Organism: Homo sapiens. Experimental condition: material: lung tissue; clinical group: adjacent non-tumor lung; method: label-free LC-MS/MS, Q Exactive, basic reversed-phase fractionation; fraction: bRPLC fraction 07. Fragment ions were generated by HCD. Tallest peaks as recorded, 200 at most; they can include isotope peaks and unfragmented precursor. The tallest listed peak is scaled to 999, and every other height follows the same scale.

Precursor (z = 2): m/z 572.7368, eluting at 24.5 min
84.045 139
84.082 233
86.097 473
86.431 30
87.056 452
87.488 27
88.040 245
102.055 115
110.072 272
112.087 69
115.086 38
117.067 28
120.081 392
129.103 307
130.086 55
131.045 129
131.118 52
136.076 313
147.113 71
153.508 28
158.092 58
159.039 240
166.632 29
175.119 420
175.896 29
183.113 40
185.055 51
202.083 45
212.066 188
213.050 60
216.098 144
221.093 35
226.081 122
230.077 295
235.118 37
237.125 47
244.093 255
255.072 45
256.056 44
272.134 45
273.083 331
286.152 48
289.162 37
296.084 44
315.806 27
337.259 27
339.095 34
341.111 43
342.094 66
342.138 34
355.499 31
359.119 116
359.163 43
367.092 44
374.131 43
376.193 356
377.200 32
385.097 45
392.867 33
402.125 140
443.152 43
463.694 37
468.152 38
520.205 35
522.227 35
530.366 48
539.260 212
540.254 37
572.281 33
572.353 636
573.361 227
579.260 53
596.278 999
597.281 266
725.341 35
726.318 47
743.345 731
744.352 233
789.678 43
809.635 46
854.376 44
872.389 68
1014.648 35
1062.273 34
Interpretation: (+43.01)-DNEFGYSNR (confidence 0.99)
Mods: carbamylation on the N-terminus
Mass error: +0.8 ppm
Share of listed intensity explained: 62%
Bonds covered: 8 of 8
Protein: Glyceraldehyde-3-phosphate dehydrogenase (GAPDH, P04406)
Location: 315-323
Order not fixed by the main ion series: none
Peaks accounted for: imm(E-H2O) at 84.045, imm(N) at 87.056, imm(D) at 88.040, imm(E) at 102.055, imm(R-NH3) at 112.087, imm(F) at 120.081, a1 at 131.045, imm(Y) at 136.076, y1-NH3 at 158.092, b1 at 159.039, y1 at 175.119, internal SN at 202.083, internal NE-CO at 216.098, internal GY at 221.093, internal NE-H2O at 226.081, internal NE at 244.093, b2-H2O at 255.072, b2-NH3 at 256.056, y2-NH3 at 272.134, b2 at 273.083, y2 at 289.162, y3-NH3 at 359.163, a3 at 374.131, y3 at 376.193, y3 M+1 at 377.200, b3-NH3 at 385.097, b3 at 402.125, y4-NH3 at 522.227, y4 at 539.260, y5 at 596.278, y5 M+1 at 597.281, y6-H2O at 725.341, y6-NH3 at 726.318, y6 at 743.345, y6 M+1 at 744.352, y7-H2O at 854.376, y7 at 872.389